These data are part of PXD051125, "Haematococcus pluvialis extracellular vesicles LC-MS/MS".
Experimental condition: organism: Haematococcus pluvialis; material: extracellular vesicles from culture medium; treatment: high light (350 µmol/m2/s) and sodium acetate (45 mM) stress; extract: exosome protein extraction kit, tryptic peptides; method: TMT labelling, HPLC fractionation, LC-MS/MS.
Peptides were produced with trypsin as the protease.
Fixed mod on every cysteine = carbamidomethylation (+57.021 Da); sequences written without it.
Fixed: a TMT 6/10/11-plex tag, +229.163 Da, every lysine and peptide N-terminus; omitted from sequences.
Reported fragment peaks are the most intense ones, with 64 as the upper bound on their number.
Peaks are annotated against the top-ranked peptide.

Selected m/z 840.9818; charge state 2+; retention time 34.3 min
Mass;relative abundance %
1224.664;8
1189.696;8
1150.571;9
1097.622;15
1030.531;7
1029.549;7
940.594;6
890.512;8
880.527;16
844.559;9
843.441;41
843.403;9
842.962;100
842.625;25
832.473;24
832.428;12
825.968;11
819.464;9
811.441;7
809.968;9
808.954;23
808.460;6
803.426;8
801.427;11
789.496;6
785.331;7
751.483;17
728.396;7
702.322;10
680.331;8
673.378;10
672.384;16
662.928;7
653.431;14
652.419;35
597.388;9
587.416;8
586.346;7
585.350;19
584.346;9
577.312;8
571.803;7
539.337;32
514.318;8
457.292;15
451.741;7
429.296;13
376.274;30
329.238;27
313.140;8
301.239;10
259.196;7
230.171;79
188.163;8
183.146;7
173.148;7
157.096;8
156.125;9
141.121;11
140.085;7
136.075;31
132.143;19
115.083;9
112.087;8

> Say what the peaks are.
376.274 y1 | 652.419 y3 | 751.483 y4 | 880.527 y5 | 329.238 b1 | 801.427 b5 | 1029.549 b7 | 539.337 b3-18 | 301.239 a1 | 832.473 p-17(2+) | 136.075 imm(Y)

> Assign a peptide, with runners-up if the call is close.
VDIM[Oxidation]PEVYLK (confidence 95%)

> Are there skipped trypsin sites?
No, none.